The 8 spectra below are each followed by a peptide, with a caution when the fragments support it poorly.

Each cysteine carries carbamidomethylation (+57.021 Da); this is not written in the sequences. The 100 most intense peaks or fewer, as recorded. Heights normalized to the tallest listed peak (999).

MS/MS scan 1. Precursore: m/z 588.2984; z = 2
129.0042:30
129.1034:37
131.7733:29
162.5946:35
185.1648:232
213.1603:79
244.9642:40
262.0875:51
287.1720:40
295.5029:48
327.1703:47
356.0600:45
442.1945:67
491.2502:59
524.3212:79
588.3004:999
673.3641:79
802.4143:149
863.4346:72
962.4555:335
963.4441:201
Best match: no reliable match

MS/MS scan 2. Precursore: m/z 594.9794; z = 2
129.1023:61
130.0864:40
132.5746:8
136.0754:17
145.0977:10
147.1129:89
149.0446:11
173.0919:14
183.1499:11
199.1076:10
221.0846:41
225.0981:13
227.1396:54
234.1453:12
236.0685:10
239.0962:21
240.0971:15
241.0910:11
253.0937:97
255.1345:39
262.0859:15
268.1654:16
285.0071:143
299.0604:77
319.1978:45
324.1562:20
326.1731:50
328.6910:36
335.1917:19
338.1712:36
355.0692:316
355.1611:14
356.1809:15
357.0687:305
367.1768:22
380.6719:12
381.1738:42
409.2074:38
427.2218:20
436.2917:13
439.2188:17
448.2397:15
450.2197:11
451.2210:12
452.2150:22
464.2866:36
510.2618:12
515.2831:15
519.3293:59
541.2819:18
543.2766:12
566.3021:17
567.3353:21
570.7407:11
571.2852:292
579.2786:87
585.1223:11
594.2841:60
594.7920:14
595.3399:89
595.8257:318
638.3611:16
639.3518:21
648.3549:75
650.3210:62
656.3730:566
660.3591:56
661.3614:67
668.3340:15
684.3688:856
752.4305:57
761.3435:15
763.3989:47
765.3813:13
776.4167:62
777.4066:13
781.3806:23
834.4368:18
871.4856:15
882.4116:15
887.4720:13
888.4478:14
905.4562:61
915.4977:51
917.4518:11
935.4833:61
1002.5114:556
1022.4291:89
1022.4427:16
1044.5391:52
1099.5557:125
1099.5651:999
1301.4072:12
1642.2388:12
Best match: no confident match

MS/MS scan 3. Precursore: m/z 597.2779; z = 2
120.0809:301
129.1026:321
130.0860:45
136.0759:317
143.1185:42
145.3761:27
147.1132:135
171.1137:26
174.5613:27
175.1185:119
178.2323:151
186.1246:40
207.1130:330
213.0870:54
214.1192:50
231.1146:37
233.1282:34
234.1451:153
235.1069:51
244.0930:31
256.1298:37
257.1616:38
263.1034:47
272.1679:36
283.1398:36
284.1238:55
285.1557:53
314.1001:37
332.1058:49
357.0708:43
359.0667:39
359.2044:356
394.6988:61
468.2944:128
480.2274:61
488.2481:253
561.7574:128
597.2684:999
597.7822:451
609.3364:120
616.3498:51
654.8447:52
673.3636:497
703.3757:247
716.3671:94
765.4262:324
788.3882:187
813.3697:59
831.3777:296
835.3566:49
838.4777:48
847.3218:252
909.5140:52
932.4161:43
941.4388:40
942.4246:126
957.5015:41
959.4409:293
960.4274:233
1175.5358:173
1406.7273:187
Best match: none found

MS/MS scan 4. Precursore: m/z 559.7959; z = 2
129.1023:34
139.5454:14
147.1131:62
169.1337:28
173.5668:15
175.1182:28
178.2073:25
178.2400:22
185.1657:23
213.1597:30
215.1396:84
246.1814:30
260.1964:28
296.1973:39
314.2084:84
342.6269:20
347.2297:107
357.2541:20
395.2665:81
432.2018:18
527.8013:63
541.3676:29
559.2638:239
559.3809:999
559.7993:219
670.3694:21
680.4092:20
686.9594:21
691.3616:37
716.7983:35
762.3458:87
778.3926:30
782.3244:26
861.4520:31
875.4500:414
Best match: unknown

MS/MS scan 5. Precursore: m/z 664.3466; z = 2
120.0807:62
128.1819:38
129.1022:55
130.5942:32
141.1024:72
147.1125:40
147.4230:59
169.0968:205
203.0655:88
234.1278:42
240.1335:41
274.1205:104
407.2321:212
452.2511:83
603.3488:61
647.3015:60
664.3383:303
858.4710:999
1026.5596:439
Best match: SDVPAPGTPVPYK - 95%
PTMs: none; Backbone bonds with an ion: 6 of 12; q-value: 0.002
Interpreted peaks:
y1-H2O	129.1022
internal PA-CO	141.1024
y1	147.1125
internal PA	169.0968
b2	203.0655
y3	407.2321
internal PGTPV	452.2511
y5	603.3488
y8	858.4710
y10	1026.5596

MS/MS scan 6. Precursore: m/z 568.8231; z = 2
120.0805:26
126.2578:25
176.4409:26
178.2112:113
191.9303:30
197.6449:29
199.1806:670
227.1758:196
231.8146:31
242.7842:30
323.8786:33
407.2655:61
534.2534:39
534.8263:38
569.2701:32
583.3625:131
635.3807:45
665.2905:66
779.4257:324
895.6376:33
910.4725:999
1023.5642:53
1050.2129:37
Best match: LIMGSDLFLK - 95%
PTMs: none; Backbone bonds with an ion: 5 of 9; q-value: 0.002
Interpreted peaks:
F immonium	120.0805
a2	199.1806
b2	227.1758
y3	407.2655
y5	635.3807
y7	779.4257
y8	910.4725
y9	1023.5642

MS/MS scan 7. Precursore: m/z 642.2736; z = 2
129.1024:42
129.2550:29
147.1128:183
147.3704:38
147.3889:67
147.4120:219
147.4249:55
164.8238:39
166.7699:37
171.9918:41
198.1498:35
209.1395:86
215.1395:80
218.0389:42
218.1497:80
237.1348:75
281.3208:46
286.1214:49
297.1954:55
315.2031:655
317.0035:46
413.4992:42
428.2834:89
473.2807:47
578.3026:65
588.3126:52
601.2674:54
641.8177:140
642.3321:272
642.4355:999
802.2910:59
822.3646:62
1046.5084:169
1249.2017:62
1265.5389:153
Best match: not identified

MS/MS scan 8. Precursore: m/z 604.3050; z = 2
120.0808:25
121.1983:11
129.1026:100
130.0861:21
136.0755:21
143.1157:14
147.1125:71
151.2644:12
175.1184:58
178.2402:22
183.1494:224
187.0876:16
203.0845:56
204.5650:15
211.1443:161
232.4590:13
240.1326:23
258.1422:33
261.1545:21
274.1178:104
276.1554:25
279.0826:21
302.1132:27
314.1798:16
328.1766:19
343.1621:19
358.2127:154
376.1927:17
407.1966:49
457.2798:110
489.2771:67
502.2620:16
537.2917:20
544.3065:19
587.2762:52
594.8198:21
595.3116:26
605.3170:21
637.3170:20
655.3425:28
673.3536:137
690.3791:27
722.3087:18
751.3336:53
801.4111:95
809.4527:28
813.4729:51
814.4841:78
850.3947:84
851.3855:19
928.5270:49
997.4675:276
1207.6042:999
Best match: no confident match

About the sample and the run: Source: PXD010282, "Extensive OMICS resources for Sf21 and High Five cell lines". Organisms in this study: Spodoptera frugiperda and Trichoplusia ni. Proteins were digested with trypsin. Peaks come from MaxQuant's processed lists, in which most multiply charged fragments are given as 1+.